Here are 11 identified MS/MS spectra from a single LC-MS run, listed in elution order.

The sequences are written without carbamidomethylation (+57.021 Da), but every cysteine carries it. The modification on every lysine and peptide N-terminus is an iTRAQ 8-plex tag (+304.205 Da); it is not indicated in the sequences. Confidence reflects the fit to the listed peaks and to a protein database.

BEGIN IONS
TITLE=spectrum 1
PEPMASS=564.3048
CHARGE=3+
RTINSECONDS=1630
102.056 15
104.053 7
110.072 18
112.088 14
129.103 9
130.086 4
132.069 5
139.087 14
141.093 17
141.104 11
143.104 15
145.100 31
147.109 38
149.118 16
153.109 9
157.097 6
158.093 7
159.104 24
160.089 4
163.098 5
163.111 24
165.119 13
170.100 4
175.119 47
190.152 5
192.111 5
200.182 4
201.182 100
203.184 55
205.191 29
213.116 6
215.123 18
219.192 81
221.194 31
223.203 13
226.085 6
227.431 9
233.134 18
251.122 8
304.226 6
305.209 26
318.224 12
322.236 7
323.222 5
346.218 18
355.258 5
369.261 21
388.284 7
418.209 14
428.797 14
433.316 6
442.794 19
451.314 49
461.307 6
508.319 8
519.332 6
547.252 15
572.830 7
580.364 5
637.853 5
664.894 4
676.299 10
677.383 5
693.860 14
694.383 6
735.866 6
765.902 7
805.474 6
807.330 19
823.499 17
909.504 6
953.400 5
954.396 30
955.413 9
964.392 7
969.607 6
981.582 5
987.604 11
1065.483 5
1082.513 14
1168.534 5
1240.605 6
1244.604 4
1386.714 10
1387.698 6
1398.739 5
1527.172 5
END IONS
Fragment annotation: 175.119 [y1 +R]; 418.209 [y3 +NE]; 547.252 [y4 +E]; 676.299 [y5 +E]; 807.330 [y6 +M]; 954.396 [y7 +F]; 369.261 [b1(2+) +K]; 442.794 [b2(2+) +F]; 508.319 [b3(2+) +M]; 572.830 [b4(2+) +E]; 694.383 [b6(2+) +EN]; 158.093 [y1-NH3]; 102.056 [imm(E)]; 104.053 [imm(M)]; 112.088 [imm(R-NH3)]
Ranking:
1) KFMEENER (prob. 0.99)
Precursor error: -2.6 ppm
Bond coverage: 7 of 7
From protein: B-cell receptor-associated protein (BCAP29, A0A452EH94)
Stretches of unproven order: none

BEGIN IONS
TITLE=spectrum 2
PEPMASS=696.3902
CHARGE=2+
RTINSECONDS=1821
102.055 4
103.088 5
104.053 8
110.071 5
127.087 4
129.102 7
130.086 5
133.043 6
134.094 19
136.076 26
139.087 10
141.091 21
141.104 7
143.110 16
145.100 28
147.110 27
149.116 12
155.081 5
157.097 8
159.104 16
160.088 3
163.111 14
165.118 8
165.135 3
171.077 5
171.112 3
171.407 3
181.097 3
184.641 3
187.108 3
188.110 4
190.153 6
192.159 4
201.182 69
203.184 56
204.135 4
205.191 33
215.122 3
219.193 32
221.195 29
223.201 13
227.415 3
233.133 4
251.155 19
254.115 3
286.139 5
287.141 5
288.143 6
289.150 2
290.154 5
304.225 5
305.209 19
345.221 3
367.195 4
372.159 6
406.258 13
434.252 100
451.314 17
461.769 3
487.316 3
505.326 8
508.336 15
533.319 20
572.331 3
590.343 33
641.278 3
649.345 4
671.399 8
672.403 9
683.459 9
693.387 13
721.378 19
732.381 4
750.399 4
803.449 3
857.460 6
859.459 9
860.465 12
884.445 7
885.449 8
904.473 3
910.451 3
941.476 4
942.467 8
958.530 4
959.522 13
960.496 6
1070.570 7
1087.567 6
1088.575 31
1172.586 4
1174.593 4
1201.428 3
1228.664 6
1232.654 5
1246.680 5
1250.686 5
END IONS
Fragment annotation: 451.314 [y1 +K]; 508.336 [y2 +G]; 671.399 [y3 +Y]; 859.459 [y5 +GM]; 958.530 [y6 +V]; 434.252 [b1 +E]; 533.319 [b2 +V]; 590.343 [b3 +G]; 721.378 [b4 +M]; 884.445 [b5 +Y]; 941.476 [b6 +G]; 572.331 [b3-H2O]; 406.258 [a1]; 505.326 [a2]; 693.387 [a4]; 102.055 [imm(E)]; 104.053 [imm(M)]; 136.076 [imm(Y)]; 305.209 [intact tag]
Ranking:
1) EVGMYGK (prob. 0.98)
Precursor error: -5.9 ppm
Bond coverage: 6 of 6
From protein: DNA damage-binding protein 1 (DDB1, A0A452ENH1)
Stretches of unproven order: none

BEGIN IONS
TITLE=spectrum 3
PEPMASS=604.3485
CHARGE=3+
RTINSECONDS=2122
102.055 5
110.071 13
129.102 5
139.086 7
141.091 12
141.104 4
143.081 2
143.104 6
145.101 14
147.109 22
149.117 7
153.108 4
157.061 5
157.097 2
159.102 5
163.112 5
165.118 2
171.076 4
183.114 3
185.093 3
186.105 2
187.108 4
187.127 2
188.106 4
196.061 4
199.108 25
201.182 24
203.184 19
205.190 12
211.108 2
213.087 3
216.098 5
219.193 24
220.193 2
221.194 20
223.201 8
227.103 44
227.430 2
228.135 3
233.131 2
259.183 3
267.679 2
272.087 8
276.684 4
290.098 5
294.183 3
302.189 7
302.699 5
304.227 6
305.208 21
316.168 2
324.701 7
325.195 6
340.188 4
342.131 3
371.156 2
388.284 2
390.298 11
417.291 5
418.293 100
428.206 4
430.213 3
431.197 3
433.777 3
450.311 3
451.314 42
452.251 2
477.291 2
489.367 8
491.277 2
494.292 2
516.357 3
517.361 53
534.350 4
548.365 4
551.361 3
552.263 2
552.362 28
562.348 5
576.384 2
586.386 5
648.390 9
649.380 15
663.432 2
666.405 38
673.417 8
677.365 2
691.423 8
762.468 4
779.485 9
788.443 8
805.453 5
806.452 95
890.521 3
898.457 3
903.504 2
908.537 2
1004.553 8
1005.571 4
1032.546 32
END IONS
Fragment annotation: 451.314 [y1 +K]; 552.362 [y2 +T]; 276.684 [y2(2+)]; 666.405 [y3 +N]; 779.485 [y4 +I]; 908.537 [y5 +E]; 1005.571 [y6 +P]; 418.293 [b1 +L]; 517.361 [b2 +V]; 691.423 [b4 +SS]; 806.452 [b5 +D]; 903.504 [b6 +P]; 1032.546 [b7 +E]; 534.350 [y2-H2O]; 267.679 [y2-H2O(2+)]; 648.390 [y3-H2O]; 649.380 [y3-NH3]; 324.701 [y3-H2O(2+)]; 325.195 [y3-NH3(2+)]; 762.468 [y4-NH3]; 890.521 [y5-H2O]; 494.292 [y6-H2O(2+)]; 586.386 [b3-H2O]; 673.417 [b4-H2O]; 788.443 [b5-H2O]; 390.298 [a1]; 489.367 [a2]; 663.432 [a4]; 1004.553 [a7]; 185.093 [int. DP-CO]; 187.108 [int. VS]; 199.108 [int. PE-CO]; 213.087 [int. DP]; 216.098 [int. NT]; 227.103 [int. PE]; 228.135 [int. IN]; 272.087 [int. SSD-H2O]; 290.098 [int. SSD]; 102.055 [imm(E)]; 305.208 [intact tag]
Ranking:
1) LVSSDPEINTK (prob. 0.99)
Precursor error: -3.4 ppm
Bond coverage: 9 of 10
Stretches of unproven order: none

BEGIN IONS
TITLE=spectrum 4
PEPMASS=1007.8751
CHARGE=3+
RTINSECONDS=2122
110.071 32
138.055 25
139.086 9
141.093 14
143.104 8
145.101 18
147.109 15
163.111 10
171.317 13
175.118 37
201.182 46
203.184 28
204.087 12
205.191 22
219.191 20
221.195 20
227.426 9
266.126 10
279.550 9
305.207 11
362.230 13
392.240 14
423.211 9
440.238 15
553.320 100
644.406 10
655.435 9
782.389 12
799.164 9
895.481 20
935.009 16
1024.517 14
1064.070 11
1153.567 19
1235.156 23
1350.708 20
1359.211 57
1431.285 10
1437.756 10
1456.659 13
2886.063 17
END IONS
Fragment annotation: 175.118 [y1 +R]; 440.238 [y3 +HQ]; 553.320 [y4 +L]; 782.389 [y6 +ND]; 895.481 [y7 +I]; 1024.517 [y8 +E]; 1153.567 [y9 +E]; 1456.659 [y12 +TSD]; 392.240 [b1 +S]; 1064.070 [b13(2+)]; 1235.156 [b16(2+) +IND]; 423.211 [y3-NH3]; 644.406 [b3-NH3]; 266.126 [int. HQ]; 110.071 [imm(H)]
Ranking:
1) SIRPFKVETSDEEINDLHQR (prob. 0.90)
Precursor error: -3.5 ppm
Bond coverage: 9 of 19
Stretches of unproven order: I2-E8, T9-D11, N15-D16, H18-Q19

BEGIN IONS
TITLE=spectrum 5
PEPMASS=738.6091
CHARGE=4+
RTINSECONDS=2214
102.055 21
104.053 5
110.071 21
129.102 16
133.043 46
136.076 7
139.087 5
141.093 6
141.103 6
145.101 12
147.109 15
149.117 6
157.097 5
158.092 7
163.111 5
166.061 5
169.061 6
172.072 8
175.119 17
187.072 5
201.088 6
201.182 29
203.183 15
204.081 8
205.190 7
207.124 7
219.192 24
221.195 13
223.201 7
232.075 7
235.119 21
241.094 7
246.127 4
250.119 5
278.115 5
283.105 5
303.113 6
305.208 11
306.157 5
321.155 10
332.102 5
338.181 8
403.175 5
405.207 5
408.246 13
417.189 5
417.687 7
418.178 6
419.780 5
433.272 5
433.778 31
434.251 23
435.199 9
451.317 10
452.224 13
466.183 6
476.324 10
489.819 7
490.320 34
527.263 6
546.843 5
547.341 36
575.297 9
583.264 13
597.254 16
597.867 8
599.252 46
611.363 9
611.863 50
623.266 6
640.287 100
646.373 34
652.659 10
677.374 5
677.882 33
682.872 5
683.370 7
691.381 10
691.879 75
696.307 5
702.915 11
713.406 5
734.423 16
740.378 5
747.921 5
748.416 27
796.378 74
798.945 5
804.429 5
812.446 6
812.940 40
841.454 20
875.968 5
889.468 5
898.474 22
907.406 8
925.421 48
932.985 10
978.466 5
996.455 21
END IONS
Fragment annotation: 175.119 [y1 +R]; 338.181 [y2 +Y]; 452.224 [y3 +N]; 583.264 [y4 +M]; 640.287 [y5 +G]; 796.378 [y7 +GV]; 925.421 [y8 +E]; 996.455 [y9 +A]; 434.251 [b1 +E]; 433.778 [b2(2+) +K]; 490.320 [b3(2+) +L]; 547.341 [b4(2+) +N]; 611.863 [b5(2+) +E]; 691.879 [b6(2+) +C]; 748.416 [b7(2+) +L]; 812.940 [b8(2+) +E]; 841.454 [b9(2+) +G]; 898.474 [b10(2+) +N]; 158.092 [y1-NH3]; 321.155 [y2-NH3]; 435.199 [y3-NH3]; 623.266 [y5-NH3]; 907.406 [y8-H2O]; 682.872 [b6-H2O(2+)]; 683.370 [b6-NH3(2+)]; 804.429 [b8-NH3(2+)]; 889.468 [b10-H2O(2+)]; 129.102 [int. GV-CO]; 157.097 [int. GV]; 169.061 [int. EG-H2O]; 172.072 [int. GN]; 187.072 [int. EG]; 201.088 [int. AE]; 204.081 [int. CA-CO]; 232.075 [int. CA]; 250.119 [int. NY-CO]; 278.115 [int. NY]; 303.113 [int. GMN]; 332.102 [int. GNC]; 102.055 [imm(E)]; 104.053 [imm(M)]; 133.043 [imm(C(cam))]; 136.076 [imm(Y)]
Ranking:
1) EKLNECLEGNCAEGVGMNYR (prob. 0.99)
Precursor error: -4.2 ppm
Bond coverage: 18 of 19
Stretches of unproven order: G14-V15

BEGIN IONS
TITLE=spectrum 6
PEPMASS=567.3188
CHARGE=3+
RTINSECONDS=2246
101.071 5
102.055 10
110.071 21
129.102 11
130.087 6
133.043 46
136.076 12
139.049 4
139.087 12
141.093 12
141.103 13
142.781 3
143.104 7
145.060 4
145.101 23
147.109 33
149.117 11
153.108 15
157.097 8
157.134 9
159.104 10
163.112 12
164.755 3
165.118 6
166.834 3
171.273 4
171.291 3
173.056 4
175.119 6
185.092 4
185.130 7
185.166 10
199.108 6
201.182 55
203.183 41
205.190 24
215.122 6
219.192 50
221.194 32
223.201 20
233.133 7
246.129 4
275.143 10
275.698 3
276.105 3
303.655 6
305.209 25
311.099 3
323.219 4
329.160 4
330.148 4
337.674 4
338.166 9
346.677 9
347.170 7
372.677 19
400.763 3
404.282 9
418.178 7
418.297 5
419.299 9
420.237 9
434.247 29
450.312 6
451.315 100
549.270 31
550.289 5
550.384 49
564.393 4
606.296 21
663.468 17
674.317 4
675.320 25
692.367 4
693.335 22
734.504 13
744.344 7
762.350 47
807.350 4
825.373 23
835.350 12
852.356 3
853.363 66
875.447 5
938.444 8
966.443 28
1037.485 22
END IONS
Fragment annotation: 451.315 [y1 +K]; 550.384 [y2 +V]; 275.698 [y2(2+)]; 663.468 [y3 +L]; 734.504 [y4 +A]; 434.247 [b1 +E]; 606.296 [b3 +DG]; 693.335 [b4 +S]; 853.363 [b5 +C]; 966.443 [b6 +L]; 1037.485 [b7 +A]; 675.320 [b4-H2O]; 835.350 [b5-H2O]; 825.373 [a5]; 102.055 [imm(E)]; 133.043 [imm(C(cam))]; 305.209 [intact tag]
Ranking:
1) EDGSCLALVK (prob. 0.99)
Precursor error: -5.3 ppm
Bond coverage: 8 of 9
From protein: Ubiquitin protein ligase E3 component n-recognin 4 (UBR4, A0A452FNZ8)
Stretches of unproven order: D2-G3

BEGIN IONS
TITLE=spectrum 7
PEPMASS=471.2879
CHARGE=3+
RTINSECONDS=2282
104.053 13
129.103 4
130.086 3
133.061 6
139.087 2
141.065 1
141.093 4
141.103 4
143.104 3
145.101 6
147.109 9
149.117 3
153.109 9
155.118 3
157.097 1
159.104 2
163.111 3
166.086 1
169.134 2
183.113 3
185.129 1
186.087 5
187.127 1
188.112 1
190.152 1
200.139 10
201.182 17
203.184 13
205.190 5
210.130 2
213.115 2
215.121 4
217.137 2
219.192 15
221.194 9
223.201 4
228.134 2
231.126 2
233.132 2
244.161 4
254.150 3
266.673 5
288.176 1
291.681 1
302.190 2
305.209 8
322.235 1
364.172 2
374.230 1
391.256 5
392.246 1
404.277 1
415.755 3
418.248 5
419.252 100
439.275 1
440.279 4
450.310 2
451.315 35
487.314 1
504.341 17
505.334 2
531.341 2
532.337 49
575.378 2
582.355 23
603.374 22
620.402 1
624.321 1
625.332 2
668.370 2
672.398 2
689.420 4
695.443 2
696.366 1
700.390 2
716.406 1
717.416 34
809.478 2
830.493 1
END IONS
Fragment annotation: 451.315 [y1 +K]; 582.355 [y2 +M]; 291.681 [y2(2+)]; 695.443 [y3 +I]; 809.478 [y4 +N]; 419.252 [b1 +N]; 532.337 [b2 +I]; 603.374 [b3 +A]; 717.416 [b4 +N]; 830.493 [b5 +I]; 700.390 [b4-NH3]; 391.256 [a1]; 504.341 [a2]; 575.378 [a3]; 689.420 [a4]; 186.087 [int. AN]; 200.139 [int. NI-CO]; 228.134 [int. NI]; 104.053 [imm(M)]; 305.209 [intact tag]
Ranking:
1) NIANIMK (prob. 0.99)
Precursor error: -4.2 ppm
Bond coverage: 6 of 6
Stretches of unproven order: none

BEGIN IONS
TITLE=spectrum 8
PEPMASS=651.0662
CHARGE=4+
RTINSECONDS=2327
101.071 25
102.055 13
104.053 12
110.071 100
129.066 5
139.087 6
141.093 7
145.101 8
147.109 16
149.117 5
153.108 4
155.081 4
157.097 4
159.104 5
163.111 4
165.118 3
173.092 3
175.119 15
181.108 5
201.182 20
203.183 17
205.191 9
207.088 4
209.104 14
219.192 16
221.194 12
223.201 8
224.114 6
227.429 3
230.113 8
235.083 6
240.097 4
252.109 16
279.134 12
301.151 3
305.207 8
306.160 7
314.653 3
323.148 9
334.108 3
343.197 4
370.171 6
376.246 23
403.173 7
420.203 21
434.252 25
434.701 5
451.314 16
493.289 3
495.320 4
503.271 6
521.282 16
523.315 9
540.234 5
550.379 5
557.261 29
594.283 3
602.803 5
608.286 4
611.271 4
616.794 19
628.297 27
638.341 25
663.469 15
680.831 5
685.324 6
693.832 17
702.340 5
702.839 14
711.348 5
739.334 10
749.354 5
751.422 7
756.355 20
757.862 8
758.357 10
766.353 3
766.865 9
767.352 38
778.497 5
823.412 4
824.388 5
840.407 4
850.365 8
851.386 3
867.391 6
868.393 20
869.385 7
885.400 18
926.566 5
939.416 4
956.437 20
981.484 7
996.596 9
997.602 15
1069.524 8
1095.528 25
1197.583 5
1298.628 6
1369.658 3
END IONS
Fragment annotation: 175.119 [y1 +R]; 306.160 [y2 +M]; 420.203 [y3 +N]; 557.261 [y4 +H]; 279.134 [y4(2+)]; 628.297 [y5 +A]; 314.653 [y5(2+)]; 756.355 [y6 +Q]; 885.400 [y7 +E]; 956.437 [y8 +A]; 1069.524 [y9 +L]; 1197.583 [y10 +Q]; 1298.628 [y11 +T]; 1369.658 [y12 +A]; 434.252 [b1 +E]; 521.282 [b2 +S]; 767.352 [b4 +MD]; 868.393 [b5 +T]; 981.484 [b6 +I]; 1095.528 [b7 +N]; 616.794 [b8(2+) +H]; 702.839 [b10(2+) +AT]; 766.865 [b11(2+) +Q]; 823.412 [b12(2+) +L]; 403.173 [y3-NH3]; 540.234 [y4-NH3]; 611.271 [y5-NH3]; 739.334 [y6-NH3]; 370.171 [y6-NH3(2+)]; 867.391 [y7-H2O]; 939.416 [y8-NH3]; 503.271 [b2-H2O]; 608.286 [b8-NH3(2+)]; 693.832 [b10-H2O(2+)]; 757.862 [b11-H2O(2+)]; 758.357 [b11-NH3(2+)]; 493.289 [a2]; 840.407 [a5]; 155.081 [int. AT-H2O]; 173.092 [int. AT]; 181.108 [int. HA-CO]; 209.104 [int. HA]; 224.114 [int. NH-CO]; 230.113 [int. TQ]; 252.109 [int. NH]; 301.151 [int. ATQ]; 323.148 [int. NHA]; 334.108 [int. SMD]; 343.197 [int. TQL]; 101.071 [imm(Q)]; 102.055 [imm(E)]; 104.053 [imm(M)]; 110.071 [imm(H)]
Ranking:
1) ESMDTINHATQLAEQAHNMR (prob. 0.99)
Precursor error: -0.8 ppm
Bond coverage: 18 of 19
From protein: Laminin subunit alpha-4 (LAMA4, A0A452FAG1)
Stretches of unproven order: M3-D4

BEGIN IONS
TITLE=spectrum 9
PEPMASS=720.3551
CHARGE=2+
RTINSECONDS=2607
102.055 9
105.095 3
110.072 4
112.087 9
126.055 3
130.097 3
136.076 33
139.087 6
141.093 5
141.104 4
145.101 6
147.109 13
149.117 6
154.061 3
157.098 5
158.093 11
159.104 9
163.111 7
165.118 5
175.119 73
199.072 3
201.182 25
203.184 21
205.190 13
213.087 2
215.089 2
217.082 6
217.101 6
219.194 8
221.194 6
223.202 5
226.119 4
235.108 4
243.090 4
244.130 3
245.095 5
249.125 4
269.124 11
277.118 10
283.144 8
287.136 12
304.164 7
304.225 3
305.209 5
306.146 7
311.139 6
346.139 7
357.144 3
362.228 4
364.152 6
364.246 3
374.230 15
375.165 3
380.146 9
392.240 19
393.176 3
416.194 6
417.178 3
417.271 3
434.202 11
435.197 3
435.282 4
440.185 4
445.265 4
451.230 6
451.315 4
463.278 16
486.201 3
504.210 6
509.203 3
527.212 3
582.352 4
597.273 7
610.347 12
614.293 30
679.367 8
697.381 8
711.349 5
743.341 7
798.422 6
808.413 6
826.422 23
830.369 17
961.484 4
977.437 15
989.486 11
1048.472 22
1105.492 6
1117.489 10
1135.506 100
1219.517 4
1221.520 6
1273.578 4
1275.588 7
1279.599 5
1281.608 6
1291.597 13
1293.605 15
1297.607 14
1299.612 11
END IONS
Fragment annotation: 175.119 [y1 +R]; 304.164 [y2 +E]; 451.230 [y3 +F]; 614.293 [y4 +Y]; 743.341 [y5 +E]; 830.369 [y6 +S]; 977.437 [y7 +F]; 1048.472 [y8 +A]; 392.240 [b1 +S]; 463.278 [b2 +A]; 610.347 [b3 +F]; 697.381 [b4 +S]; 826.422 [b5 +E]; 989.486 [b6 +Y]; 158.093 [y1-NH3]; 287.136 [y2-NH3]; 434.202 [y3-NH3]; 597.273 [y4-NH3]; 445.265 [b2-H2O]; 679.367 [b4-H2O]; 808.413 [b5-H2O]; 364.246 [a1]; 435.282 [a2]; 582.352 [a3]; 711.349 [p-H2O(2+)]; 306.146 [int. AFS]; 346.139 [int. FSE-H2O]; 364.152 [int. FSE]; 380.146 [int. SEY]; 527.212 [int. FSEY]; 102.055 [imm(E)]; 112.087 [imm(R-NH3)]; 136.076 [imm(Y)]
Ranking:
1) SAFSEYFER (prob. 0.99)
Precursor error: -5.5 ppm
Bond coverage: 8 of 8
From protein: Antiviral innate immune response receptor RIG-I (RIGI, A0A8C2R0L0)
Stretches of unproven order: none

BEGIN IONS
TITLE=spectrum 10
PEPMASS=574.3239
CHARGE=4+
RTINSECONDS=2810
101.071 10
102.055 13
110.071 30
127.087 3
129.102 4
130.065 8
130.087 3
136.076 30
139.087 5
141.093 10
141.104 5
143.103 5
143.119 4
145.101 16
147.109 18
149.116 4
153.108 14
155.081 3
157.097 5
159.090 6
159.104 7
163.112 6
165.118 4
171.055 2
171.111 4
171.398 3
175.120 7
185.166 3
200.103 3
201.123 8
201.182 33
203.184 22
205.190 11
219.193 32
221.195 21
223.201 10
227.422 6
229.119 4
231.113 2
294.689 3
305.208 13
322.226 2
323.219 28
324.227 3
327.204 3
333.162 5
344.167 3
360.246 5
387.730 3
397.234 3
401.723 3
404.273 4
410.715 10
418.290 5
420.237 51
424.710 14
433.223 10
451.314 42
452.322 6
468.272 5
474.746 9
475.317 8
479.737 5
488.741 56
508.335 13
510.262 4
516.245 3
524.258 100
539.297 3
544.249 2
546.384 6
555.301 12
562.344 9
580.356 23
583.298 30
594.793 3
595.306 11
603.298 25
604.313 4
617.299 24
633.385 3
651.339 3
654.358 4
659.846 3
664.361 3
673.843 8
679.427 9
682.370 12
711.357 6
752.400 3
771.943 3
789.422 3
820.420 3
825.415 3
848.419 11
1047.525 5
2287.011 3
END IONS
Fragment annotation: 451.314 [y1 +K]; 580.356 [y2 +E]; 679.427 [y3 +V]; 468.272 [b1 +Y]; 711.357 [b4 +GEG]; 848.419 [b5 +H]; 424.710 [b5(2+)]; 488.741 [b6(2+) +Q]; 1047.525 [b7 +A]; 524.258 [b7(2+)]; 617.299 [b8(2+) +W]; 673.843 [b9(2+) +I]; 562.344 [y2-H2O]; 479.737 [b6-H2O(2+)]; 820.420 [a5]; 101.071 [imm(Q)]; 102.055 [imm(E)]; 110.071 [imm(H)]; 136.076 [imm(Y)]; 159.090 [imm(W)]
Ranking:
1) YGEGHQAWIVGIVEK (prob. 0.99)
Precursor error: -0.7 ppm
Bond coverage: 10 of 14
Stretches of unproven order: G2-G4, V10-I12

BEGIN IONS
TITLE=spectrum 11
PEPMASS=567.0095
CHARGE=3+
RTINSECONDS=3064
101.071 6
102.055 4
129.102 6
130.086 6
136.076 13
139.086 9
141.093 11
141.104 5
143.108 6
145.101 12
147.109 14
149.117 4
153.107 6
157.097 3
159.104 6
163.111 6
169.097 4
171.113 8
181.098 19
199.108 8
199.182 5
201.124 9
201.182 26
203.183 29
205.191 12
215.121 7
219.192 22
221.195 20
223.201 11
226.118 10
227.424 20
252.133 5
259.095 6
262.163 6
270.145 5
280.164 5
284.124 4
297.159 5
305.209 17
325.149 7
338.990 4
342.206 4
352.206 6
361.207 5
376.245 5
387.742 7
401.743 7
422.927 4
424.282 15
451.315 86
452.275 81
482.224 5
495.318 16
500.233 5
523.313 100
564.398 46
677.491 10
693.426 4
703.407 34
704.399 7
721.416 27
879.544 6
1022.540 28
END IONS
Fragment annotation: 451.315 [y1 +K]; 564.398 [y2 +L]; 677.491 [y3 +L]; 879.544 [y5 +SD]; 452.275 [b1 +F]; 523.313 [b2 +A]; 721.416 [b4 +PT]; 1022.540 [b7 +VSD]; 703.407 [b4-H2O]; 424.282 [a1]; 495.318 [a2]; 169.097 [int. AP]; 171.113 [int. PT-CO]; 181.098 [int. PT-H2O]; 199.108 [int. PT]; 252.133 [int. APT-H2O]; 270.145 [int. APT]; 500.233 [int. PTVSD]; 305.209 [intact tag]
Ranking:
1) FAPTVSDLLK (prob. 0.99)
Precursor error: -6.5 ppm
Bond coverage: 7 of 9
Stretches of unproven order: P3-T4, S6-D7

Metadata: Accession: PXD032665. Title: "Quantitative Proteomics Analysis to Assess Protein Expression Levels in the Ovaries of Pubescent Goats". Organism of origin: Capra hircus. Experimental condition: strain: Anhui white goat; material: ovary; itraq mix: prepubertal and pubertal ovaries. Proteins were proteolysed with trypsin. Data acquired on Q Exactive HF.